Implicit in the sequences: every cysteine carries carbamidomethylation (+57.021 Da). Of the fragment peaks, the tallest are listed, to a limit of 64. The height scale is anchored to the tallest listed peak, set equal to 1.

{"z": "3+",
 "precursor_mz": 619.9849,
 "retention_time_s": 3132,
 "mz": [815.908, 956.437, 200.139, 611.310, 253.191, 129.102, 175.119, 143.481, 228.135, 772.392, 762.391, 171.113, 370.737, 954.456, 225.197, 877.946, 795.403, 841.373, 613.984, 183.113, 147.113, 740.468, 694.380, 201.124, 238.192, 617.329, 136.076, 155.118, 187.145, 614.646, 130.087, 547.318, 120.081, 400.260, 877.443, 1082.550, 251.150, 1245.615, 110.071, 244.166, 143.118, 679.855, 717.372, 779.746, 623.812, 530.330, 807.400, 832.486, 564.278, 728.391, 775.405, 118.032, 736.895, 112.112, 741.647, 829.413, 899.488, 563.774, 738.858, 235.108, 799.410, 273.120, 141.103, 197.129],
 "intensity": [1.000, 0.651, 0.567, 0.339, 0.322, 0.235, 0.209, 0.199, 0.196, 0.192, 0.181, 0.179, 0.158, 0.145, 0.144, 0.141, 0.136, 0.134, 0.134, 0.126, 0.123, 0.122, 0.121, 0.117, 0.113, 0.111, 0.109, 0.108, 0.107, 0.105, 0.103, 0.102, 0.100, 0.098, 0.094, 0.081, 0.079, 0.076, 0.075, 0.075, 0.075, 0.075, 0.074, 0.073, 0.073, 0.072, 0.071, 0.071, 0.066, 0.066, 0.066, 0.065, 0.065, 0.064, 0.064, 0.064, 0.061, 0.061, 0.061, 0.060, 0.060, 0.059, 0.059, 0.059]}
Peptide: NISGQIYKISM[Dioxidation]TVTDR, good, 85%; alternatively none of these, speculative, 15%
Modified residues: dioxidation on M11
Bond coverage: 8 of 15
Protein match: Zinc finger protein sdc-3 (sdc-3, P34706)
Residues: 1846-1861
Neutral mass: 1856.933 Da
Explained peaks: 136.076 = immonium Y; 175.119 = y1; 200.139 = a2; 228.135 = b2; 273.120 = y2-NH3; 613.984 = p-H2O³⁺; 679.855 = y11²⁺; 772.392 = y13²⁺; 807.400 = y14-NH3²⁺; 815.908 = y14²⁺; 841.373 = y7; 954.456 = y8; 1082.550 = y9; 1245.615 = y10

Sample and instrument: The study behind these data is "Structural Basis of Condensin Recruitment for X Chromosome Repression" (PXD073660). In terms of species, the sample is from Caenorhabditis elegans. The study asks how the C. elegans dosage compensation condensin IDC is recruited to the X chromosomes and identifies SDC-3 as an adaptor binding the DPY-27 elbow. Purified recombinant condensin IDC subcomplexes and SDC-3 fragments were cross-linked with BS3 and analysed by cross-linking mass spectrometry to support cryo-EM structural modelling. Conditions of this sample: treatment: BS3 cross-linking; dose: 0.5 mM BS3; extract: in-gel trypsin digest of cross-linked bands. Proteins were digested with trypsin. Mass spectrometer used: Orbitrap Ascend.